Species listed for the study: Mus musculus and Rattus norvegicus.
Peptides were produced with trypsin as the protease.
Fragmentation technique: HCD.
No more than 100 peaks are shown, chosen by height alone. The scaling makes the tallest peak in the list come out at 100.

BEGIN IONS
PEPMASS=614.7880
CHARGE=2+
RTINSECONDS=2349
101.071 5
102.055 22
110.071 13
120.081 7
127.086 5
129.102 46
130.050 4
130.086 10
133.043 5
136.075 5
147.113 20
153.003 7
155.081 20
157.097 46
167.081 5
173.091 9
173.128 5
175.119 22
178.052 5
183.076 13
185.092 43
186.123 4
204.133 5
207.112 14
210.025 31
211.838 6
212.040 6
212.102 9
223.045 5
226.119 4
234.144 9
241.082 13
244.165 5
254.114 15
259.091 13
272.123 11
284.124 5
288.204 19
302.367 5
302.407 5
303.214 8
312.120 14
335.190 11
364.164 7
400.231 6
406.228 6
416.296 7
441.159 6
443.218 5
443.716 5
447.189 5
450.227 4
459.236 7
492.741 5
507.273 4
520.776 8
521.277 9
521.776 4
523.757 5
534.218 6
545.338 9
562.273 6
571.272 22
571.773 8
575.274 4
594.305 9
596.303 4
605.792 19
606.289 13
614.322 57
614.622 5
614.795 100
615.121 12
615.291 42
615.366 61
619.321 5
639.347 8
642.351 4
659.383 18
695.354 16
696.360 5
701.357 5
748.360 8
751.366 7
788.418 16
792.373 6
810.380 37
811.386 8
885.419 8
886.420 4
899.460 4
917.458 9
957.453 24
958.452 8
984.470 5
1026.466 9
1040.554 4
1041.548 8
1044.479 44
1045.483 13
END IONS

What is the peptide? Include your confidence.
SPSFDTSTATSK
How sure: confident, 99%
Also possible: -

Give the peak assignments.
120.081	imm(F)
129.102	y1-H2O
130.086	y1-NH3
147.113	y1
157.097	a2
167.081	b2-H2O
185.092	b2
234.144	y2
254.114	b3-H2O
272.123	b3
335.190	y3
406.228	y4
447.189	internal-PSFD
507.273	y5
534.218	b5
571.272	y11++
571.773	y11++ isotope
594.305	y6
614.795	prec++
615.291	prec++ isotope
695.354	y7
696.360	y7 isotope
792.373	y8-H2O
810.380	y8
811.386	y8 isotope
957.453	y9
958.452	y9 isotope
1026.466	y10-H2O
1044.479	y10
1045.483	y10 isotope